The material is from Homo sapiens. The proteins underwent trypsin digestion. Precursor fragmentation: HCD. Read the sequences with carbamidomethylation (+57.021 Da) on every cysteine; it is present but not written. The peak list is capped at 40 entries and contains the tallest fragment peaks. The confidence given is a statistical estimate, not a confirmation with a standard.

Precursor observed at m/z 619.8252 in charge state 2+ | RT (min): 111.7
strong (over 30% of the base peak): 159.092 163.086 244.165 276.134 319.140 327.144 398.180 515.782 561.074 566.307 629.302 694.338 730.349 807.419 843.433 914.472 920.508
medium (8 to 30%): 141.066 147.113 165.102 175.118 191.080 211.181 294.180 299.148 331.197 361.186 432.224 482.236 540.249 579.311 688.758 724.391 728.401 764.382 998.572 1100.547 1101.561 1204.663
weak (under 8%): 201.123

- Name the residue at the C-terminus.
  Lysine, K.

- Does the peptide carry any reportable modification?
  Yes. Present: carbamylation on the N-terminus.

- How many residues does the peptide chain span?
  Number of residues: 10.

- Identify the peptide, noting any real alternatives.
  (carb)-FQILDFTSPK (confidence 99%)

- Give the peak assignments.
  y1 (147.113) | a1 (163.086) | b1 (191.080) | y2 (244.165) | b2 (319.140) | y3 (331.197) | b3 (432.224) | y9-18^2 (515.782) | y5 (579.311) | y6 (694.338) | y8 (920.508)

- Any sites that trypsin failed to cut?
  Missed cleavages: none.

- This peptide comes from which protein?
  Large ribosomal subunit protein uL1m (MRPL1, Q9BYD6), residues 109 to 118.